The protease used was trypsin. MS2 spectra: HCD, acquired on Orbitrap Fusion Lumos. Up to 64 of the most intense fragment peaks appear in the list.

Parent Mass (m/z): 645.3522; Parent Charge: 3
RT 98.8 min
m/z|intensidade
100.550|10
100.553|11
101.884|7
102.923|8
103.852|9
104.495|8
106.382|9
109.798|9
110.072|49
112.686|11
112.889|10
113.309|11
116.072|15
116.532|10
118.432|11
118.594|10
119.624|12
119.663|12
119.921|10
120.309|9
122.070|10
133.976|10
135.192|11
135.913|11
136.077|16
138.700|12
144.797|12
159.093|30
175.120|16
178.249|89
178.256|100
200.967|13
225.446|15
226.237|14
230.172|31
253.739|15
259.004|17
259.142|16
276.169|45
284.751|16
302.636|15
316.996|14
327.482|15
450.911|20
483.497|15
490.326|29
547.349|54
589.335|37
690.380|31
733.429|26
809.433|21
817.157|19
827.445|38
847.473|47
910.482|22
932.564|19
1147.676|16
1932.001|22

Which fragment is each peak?
b3 at 547.349, immonium H at 110.072, b5 at 847.473, y2 at 276.169, y7 at 827.445, y5 at 589.335, intact tag at 230.172, y6 at 690.380, immonium W at 159.093, b2 at 490.326, b4 at 733.429, y8-CH4SO at 910.482, y7-H2O at 809.433, y2-NH3 at 259.142, y1 at 175.120

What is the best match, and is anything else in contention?
- [TMT6plex]-FIGWNLM[Oxidation]HTLAETR, 99%